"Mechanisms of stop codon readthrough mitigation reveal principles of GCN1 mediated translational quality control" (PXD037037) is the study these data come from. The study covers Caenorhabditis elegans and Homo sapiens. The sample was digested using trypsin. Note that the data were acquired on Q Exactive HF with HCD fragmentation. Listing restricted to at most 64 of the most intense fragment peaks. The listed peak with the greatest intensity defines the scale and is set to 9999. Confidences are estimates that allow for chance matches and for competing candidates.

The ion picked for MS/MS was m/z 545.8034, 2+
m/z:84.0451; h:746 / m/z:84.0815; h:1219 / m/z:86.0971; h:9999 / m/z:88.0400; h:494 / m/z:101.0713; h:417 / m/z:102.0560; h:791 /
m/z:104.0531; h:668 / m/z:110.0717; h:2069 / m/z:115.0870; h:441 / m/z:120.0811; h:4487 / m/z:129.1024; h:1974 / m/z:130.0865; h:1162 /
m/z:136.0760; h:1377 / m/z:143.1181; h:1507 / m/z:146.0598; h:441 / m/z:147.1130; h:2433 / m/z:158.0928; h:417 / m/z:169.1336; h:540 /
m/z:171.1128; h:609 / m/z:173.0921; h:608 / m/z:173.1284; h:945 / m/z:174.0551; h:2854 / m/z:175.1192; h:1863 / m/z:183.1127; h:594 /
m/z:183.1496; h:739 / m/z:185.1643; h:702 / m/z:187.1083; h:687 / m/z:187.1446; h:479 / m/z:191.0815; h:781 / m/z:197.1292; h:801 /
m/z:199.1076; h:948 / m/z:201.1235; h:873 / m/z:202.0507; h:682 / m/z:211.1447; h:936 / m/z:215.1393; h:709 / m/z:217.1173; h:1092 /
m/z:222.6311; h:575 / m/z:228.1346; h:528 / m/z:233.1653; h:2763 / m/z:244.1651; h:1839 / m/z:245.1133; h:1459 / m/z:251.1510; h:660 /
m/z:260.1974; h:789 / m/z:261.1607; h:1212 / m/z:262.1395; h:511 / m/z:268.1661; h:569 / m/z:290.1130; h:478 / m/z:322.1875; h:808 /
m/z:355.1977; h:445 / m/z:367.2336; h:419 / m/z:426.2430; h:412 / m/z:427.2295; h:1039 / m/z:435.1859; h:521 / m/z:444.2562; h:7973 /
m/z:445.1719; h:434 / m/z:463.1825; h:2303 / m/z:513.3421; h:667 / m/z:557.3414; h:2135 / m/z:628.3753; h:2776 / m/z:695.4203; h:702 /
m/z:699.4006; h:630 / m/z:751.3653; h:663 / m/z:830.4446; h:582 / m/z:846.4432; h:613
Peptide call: FLMAN(deam)GPLVK
Probability: 85%
Could also be: something else, probability 15%
PTMs: deamidation on N5 | Theoretical neutral mass: 1089.5893 Da | Share of listed intensity explained: 38% | Cleavages seen: 5 of 9 | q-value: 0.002 | Taxon: Caenorhabditis elegans | Observed mass: 1089.592 Da
Ions assigned:
m/z:84.0451; h:746; annotation:n/a / m/z:84.0815; h:1219; annotation:K-NH3 immonium / m/z:86.0971; h:9999; annotation:L/I immonium / m/z:88.0400; h:494; annotation:n/a / m/z:101.0713; h:417; annotation:n/a / m/z:102.0560; h:791; annotation:n/a /
m/z:104.0531; h:668; annotation:M immonium / m/z:110.0717; h:2069; annotation:n/a / m/z:115.0870; h:441; annotation:n/a / m/z:120.0811; h:4487; annotation:F immonium / m/z:129.1024; h:1974; annotation:y1-H2O / m/z:130.0865; h:1162; annotation:y1-NH3 /
m/z:136.0760; h:1377; annotation:n/a / m/z:143.1181; h:1507; annotation:n/a / m/z:146.0598; h:441; annotation:n/a / m/z:147.1130; h:2433; annotation:y1 / m/z:158.0928; h:417; annotation:n/a / m/z:169.1336; h:540; annotation:n/a /
m/z:171.1128; h:609; annotation:n/a / m/z:173.0921; h:608; annotation:n/a / m/z:173.1284; h:945; annotation:n/a / m/z:174.0551; h:2854; annotation:n/a / m/z:175.1192; h:1863; annotation:n/a / m/z:183.1127; h:594; annotation:n/a /
m/z:183.1496; h:739; annotation:n/a / m/z:185.1643; h:702; annotation:n/a / m/z:187.1083; h:687; annotation:n/a / m/z:187.1446; h:479; annotation:n/a / m/z:191.0815; h:781; annotation:n/a / m/z:197.1292; h:801; annotation:n/a /
m/z:199.1076; h:948; annotation:n/a / m/z:201.1235; h:873; annotation:n/a / m/z:202.0507; h:682; annotation:n/a / m/z:211.1447; h:936; annotation:n/a / m/z:215.1393; h:709; annotation:n/a / m/z:217.1173; h:1092; annotation:n/a /
m/z:222.6311; h:575; annotation:n/a / m/z:228.1346; h:528; annotation:n/a / m/z:233.1653; h:2763; annotation:a2 / m/z:244.1651; h:1839; annotation:n/a / m/z:245.1133; h:1459; annotation:n/a / m/z:251.1510; h:660; annotation:n/a /
m/z:260.1974; h:789; annotation:n/a / m/z:261.1607; h:1212; annotation:b2 / m/z:262.1395; h:511; annotation:n/a / m/z:268.1661; h:569; annotation:int(GPL) / m/z:290.1130; h:478; annotation:n/a / m/z:322.1875; h:808; annotation:n/a /
m/z:355.1977; h:445; annotation:n/a / m/z:367.2336; h:419; annotation:int(GPLV) / m/z:426.2430; h:412; annotation:n/a / m/z:427.2295; h:1039; annotation:n/a / m/z:435.1859; h:521; annotation:n/a / m/z:444.2562; h:7973; annotation:n/a /
m/z:445.1719; h:434; annotation:n/a / m/z:463.1825; h:2303; annotation:n/a / m/z:513.3421; h:667; annotation:y5 / m/z:557.3414; h:2135; annotation:n/a / m/z:628.3753; h:2776; annotation:y6 / m/z:695.4203; h:702; annotation:n/a /
m/z:699.4006; h:630; annotation:y7 / m/z:751.3653; h:663; annotation:n/a / m/z:830.4446; h:582; annotation:y8 / m/z:846.4432; h:613; annotation:n/a